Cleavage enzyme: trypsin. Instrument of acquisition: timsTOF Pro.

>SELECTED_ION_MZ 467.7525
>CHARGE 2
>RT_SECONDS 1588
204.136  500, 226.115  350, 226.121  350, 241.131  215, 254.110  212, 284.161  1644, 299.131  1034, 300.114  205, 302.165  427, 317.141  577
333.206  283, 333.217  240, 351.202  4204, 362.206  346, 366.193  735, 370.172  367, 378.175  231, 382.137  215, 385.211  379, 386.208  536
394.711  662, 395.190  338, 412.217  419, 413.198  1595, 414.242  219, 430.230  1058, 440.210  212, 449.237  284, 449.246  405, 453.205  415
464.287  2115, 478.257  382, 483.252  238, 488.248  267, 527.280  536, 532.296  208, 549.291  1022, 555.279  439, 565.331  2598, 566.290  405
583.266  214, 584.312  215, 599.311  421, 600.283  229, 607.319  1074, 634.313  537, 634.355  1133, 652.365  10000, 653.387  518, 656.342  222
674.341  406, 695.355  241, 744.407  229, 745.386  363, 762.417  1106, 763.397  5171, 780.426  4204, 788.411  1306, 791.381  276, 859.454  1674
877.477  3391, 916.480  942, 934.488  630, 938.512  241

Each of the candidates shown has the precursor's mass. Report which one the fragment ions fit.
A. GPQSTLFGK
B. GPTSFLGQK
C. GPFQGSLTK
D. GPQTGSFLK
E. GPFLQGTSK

The peptide is GPQSTLFGK (A). The counts of b and y ions that match are 8 for A, 2 for B, 2 for C, 3 for D and 2 for E.

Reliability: confident, 99%
Matched peaks: 204.136 y2, 351.202 y3, 362.206 TLF internal, 370.172 b4, 430.230 QSTL internal, 449.237 STLF internal, 453.205 b5-H2O, 464.287 y4, 527.280 PQSTL internal, 565.331 y5, 566.290 b6-H2O, 634.355 y6-H2O, 652.365 y6, 762.417 y7-H2O, 763.397 y7-NH3, 780.426 y7, 877.477 y8